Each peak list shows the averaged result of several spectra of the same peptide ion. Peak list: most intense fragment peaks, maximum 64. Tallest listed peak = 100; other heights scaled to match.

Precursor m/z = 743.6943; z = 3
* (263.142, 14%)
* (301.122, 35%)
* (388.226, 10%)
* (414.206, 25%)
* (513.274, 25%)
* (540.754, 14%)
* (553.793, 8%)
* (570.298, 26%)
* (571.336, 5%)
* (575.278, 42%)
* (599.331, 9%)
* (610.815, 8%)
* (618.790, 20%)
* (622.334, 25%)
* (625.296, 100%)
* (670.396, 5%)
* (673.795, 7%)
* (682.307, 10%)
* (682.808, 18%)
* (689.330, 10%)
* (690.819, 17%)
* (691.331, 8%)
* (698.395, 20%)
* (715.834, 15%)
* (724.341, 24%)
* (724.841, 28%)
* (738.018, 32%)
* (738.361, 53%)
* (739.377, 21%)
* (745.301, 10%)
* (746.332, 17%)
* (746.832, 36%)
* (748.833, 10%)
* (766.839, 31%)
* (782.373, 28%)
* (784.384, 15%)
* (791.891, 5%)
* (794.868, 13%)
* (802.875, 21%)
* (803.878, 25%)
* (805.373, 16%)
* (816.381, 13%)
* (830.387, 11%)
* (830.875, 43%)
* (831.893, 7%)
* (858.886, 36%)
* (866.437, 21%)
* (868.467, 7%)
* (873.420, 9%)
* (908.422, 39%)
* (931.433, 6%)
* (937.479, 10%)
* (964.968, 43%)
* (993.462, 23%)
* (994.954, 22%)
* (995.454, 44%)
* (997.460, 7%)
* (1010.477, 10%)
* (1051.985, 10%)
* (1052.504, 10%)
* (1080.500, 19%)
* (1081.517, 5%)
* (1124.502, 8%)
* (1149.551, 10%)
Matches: {"YHIVGPDPNSPDAQLPESHR": "high, 99%"}
Molecular formula: C97H145N29O32
Bond coverage: 13 of 19
Matched peaks:
* (263.142, 14%) "unassigned"
* (301.122, 35%) "b2"
* (388.226, 10%) "unassigned"
* (414.206, 25%) "b3"
* (513.274, 25%) "b4"
* (540.754, 14%) "b10^2"
* (553.793, 8%) "unassigned"
* (570.298, 26%) "b5"
* (571.336, 5%) "unassigned"
* (575.278, 42%) "y10^2"
* (599.331, 9%) "unassigned"
* (610.815, 8%) "unassigned"
* (618.790, 20%) "y11^2"
* (622.334, 25%) "unassigned"
* (625.296, 100%) "y5"
* (670.396, 5%) "unassigned"
* (673.795, 7%) "b13-NH3^2"
* (682.307, 10%) "b13^2"
* (682.808, 18%) "unassigned"
* (689.330, 10%) "y19^3"
* (690.819, 17%) "unassigned"
* (691.331, 8%) "unassigned"
* (698.395, 20%) "unassigned"
* (715.834, 15%) "y13-NH3^2"
* (724.341, 24%) "y13^2"
* (724.841, 28%) "y13^2 13C"
* (738.018, 32%) "prec-NH3^3"
* (738.361, 53%) "prec-NH3^3 13C"
* (739.377, 21%) "unassigned"
* (745.301, 10%) "unassigned"
* (746.332, 17%) "b14^2"
* (746.832, 36%) "unassigned"
* (748.833, 10%) "unassigned"
* (766.839, 31%) "unassigned"
* (782.373, 28%) "b7"
* (784.384, 15%) "unassigned"
* (791.891, 5%) "unassigned"
* (794.868, 13%) "unassigned"
* (802.875, 21%) "b15^2"
* (803.878, 25%) "unassigned"
* (805.373, 16%) "unassigned"
* (816.381, 13%) "unassigned"
* (830.387, 11%) "y15^2"
* (830.875, 43%) "unassigned"
* (831.893, 7%) "unassigned"
* (858.886, 36%) "y16^2"
* (866.437, 21%) "y7"
* (868.467, 7%) "unassigned"
* (873.420, 9%) "unassigned"
* (908.422, 39%) "y17^2"
* (931.433, 6%) "unassigned"
* (937.479, 10%) "y8"
* (964.968, 43%) "y18^2"
* (993.462, 23%) "b9"
* (994.954, 22%) "unassigned"
* (995.454, 44%) "unassigned"
* (997.460, 7%) "unassigned"
* (1010.477, 10%) "unassigned"
* (1051.985, 10%) "unassigned"
* (1052.504, 10%) "y9"
* (1080.500, 19%) "b10"
* (1081.517, 5%) "b10 13C"
* (1124.502, 8%) "unassigned"
* (1149.551, 10%) "y10"

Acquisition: The material is from Zea mays. Ions fragmented via CID.